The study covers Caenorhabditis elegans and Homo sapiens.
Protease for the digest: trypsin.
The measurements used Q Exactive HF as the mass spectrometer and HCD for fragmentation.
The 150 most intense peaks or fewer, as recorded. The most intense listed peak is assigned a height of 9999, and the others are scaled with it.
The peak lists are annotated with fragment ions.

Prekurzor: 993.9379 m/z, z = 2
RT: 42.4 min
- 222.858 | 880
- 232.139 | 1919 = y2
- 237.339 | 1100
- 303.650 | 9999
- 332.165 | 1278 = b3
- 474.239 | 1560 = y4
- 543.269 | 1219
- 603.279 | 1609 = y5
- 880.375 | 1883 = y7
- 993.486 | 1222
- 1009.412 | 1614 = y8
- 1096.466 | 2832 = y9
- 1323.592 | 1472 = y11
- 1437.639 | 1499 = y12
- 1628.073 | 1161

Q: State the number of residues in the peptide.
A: The peptide has 17 residues.

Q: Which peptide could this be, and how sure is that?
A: ALM[Oxidation]AM[Oxidation]NNLSENYENQGR [very strong, 99%]